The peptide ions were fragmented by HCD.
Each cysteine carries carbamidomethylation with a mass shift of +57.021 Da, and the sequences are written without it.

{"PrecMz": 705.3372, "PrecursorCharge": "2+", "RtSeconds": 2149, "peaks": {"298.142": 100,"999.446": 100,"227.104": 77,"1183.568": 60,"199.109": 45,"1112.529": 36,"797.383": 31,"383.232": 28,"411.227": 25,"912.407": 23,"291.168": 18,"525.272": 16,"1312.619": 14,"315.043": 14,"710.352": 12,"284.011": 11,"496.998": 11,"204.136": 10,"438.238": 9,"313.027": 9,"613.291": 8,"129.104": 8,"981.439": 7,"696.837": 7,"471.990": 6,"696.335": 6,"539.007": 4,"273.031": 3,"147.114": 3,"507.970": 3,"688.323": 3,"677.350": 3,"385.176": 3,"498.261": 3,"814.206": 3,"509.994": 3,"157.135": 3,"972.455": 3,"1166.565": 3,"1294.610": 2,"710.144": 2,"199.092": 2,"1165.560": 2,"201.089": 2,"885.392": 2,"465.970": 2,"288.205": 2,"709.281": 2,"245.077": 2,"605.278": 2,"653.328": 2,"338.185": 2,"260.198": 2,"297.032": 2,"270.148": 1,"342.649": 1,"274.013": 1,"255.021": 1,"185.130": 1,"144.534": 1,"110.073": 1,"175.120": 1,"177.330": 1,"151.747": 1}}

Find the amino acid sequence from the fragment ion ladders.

Given a precursor m/z of 705.3372 and a charge of 2+, the neutral mass equals 1408.660 Da.

The y ions, taken from the C-terminus, build up from water plus a proton (19.018):
y1 147.114: +128.096 = K
y2 204.136: +57.022 = G
y3 291.168: +87.032 = S
y4 438.238: +147.070 = F
y5 525.272: +87.034 = S
y6 653.328: +128.056 = Q
y7 710.352: +57.024 = G
y8 797.383: +87.031 = S
y9 912.407: +115.024 = D
y10 999.446: +87.039 = S
y11 1112.529: +113.083 = L/I
y12 1183.568: +71.039 = A
y13 1312.619: +129.051 = E
From the end of the y ladder to the whole peptide (MH+): 97.05 = P

Series: b; read from: N-terminus; start: a proton (1.007):
b2 227.104: +226.097 = maybe E + P; order not shown
b3 298.142: +71.038 = A
b4 411.227: +113.085 = L/I
b5 498.261: +87.034 = S
b6 613.291: +115.030 = D
b? 885.392: +272.101 = residues not identified by this step

With a calculated mass of 1408.647 Da, PEAISDSGQSFSGK is the matched peptide. Caveat: nothing in these steps tells L from I.

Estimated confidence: 0.99
What each peak is: 129.10 [y1-H2O+], 147.11 [y1+], 157.14 [internal AI-CO], 185.13 [internal AI], 199.11 [a2+], 201.09 [internal EA], 204.14 [y2+], 227.10 [b2+], 270.15 [a3+], 291.17 [y3+], 298.14 [b3+], 383.23 [a4+], 411.23 [b4+], 438.24 [y4+], 498.26 [b5+], 525.27 [y5+], 613.29 [b6+], 653.33 [y6+], 696.34 [parent-H2O++], 696.84 [parent-H2O++ isotope], 710.35 [y7+], 797.38 [y8+], 885.39 [b9+], 912.41 [y9+], 981.44 [y10-H2O+], 999.45 [y10+], 1112.53 [y11+], 1165.56 [y12-H2O+], 1166.57 [y12-H2O+ isotope], 1183.57 [y12+], 1294.61 [y13-H2O+], 1312.62 [y13+]